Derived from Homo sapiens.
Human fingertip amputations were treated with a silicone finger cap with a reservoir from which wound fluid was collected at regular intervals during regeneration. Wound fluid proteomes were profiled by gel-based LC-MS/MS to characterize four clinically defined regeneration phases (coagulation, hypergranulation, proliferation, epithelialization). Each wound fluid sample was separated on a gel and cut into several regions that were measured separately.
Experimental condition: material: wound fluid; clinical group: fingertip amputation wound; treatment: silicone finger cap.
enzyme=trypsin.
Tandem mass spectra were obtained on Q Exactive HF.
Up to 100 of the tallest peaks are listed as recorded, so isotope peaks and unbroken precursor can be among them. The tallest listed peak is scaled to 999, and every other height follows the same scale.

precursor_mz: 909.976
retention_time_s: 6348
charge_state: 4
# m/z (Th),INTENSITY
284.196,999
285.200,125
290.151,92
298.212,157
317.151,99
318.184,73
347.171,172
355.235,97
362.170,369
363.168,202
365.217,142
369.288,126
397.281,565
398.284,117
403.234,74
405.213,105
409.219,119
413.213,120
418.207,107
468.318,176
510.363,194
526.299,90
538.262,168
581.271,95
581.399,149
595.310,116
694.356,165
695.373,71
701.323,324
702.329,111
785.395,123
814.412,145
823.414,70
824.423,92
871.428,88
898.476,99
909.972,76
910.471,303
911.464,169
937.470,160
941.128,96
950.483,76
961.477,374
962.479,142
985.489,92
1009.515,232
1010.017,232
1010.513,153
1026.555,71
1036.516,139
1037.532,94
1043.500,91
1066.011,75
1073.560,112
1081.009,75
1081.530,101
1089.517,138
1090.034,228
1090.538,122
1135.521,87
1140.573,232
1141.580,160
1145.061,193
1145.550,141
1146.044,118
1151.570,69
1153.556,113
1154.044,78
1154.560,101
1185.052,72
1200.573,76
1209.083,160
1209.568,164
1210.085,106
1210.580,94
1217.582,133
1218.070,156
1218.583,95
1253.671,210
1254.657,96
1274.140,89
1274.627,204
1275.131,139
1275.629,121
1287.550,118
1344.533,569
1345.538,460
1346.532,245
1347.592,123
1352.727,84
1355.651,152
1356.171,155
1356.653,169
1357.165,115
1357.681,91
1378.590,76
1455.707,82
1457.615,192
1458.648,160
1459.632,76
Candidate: ALVLIAFAQYLQQC[Carbamidomethyl]PFEDH[Oxidation]VKLVNEVTEFAK [0.45] or ALVLIAFAQYLQQC[Carbamidomethyl]P[Oxidation]FEDHVKLVNEVTEFAK [0.25]
Too few site-determining ions to place the modification firmly.
Ions assigned, assuming the first: b3 = 284.196, b3 13C = 285.200, AFA internal = 290.151, LIA internal = 298.212, FAQ internal = 347.171, y3 = 365.217, b4 = 397.281, b4 13C = 398.284, IAFA internal = 403.234, QYL internal = 405.213, AFAQ internal = 418.207, b5 = 510.363, b6 = 581.399, y5 = 595.310, y14-NH3++ = 814.412, y7 = 823.414, parent++++ = 909.972, y8 = 937.470, y17++ = 1009.515, y17++ 13C = 1010.017, y17++ 13C2 = 1010.513, y9 = 1036.516, y18-NH3++ = 1081.009, y18++ = 1089.517, b29+++ = 1140.573, y19-NH3++ = 1145.061, y29+++ = 1151.570, y19++ = 1153.556, y20-NH3++ = 1209.083, y20++ = 1217.582, y21++ = 1274.140, y22++ = 1355.651